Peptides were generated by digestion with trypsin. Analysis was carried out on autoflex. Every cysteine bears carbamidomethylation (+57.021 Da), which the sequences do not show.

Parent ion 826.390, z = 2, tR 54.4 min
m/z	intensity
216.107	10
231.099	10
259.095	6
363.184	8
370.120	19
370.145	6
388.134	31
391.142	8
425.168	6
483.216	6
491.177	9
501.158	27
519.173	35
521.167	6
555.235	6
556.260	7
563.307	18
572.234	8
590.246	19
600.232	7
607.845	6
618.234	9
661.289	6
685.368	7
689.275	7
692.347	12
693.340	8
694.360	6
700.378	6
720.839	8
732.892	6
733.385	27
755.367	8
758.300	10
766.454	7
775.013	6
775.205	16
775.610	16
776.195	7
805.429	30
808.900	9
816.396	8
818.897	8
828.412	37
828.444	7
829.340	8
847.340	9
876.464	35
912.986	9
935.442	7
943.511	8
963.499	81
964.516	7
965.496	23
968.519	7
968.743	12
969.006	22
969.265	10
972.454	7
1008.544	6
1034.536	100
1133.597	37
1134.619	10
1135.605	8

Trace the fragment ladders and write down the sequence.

The precursor is at m/z 826.390, its charge is 2+, and its neutral mass is 1650.765 Da.

y-ion series, C-terminus onward, starting at 19.018 (water plus a proton):
y? 363.184: +344.166 = an unresolved gap
y? 563.307: +200.123 = a gap that could be L/I + S, or T + V
y? 692.347: +129.040 = E
y? 805.429: +113.082 = L/I
y? 876.464: +71.035 = A
y? 963.499: +87.035 = S
y? 1034.536: +71.037 = A
y? 1133.597: +99.061 = V
Last y ion to whole peptide (MH+): 518.18 = an unresolved gap

b ladder, starting at 1.007 for a proton, read from the N-terminus:
b2 259.095: +258.088 = perhaps E + E
b3 388.134: +129.039 = E
b4 519.173: +131.039 = M
b5 618.234: +99.061 = V
b6 689.275: +71.041 = A
b8 847.340: +158.065 = a gap that could be A + S, or G + T

So far the sequence reads <gap 258.088>EMVASALE<gap 200.123><gap 344.166>, with masses in place of the unread parts. Mass does not tell L from I, so L stands for either.

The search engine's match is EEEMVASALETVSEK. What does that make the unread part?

258.088 = EE (calculated 258.085)
200.123 = TV (calculated 200.116)
344.166 = SEK (calculated 344.170)
Whole peptide: calculated 1650.766 Da, measured 1650.765.

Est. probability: 99%
Marked peaks: y10 1034.536, y9 963.499, y11 1133.597, y8 876.464, b4 519.173, b3 388.134, y7 805.429, b4-18 501.158, b3-18 370.120, a5 590.246, y5 563.307, y6 692.347, b7-18 758.300, a2 231.099, a4 491.177, b5 618.234, b8 847.340, y3 363.184, b8-18 829.340, b6 689.275, b5-18 600.232, a6 661.289, b2 259.095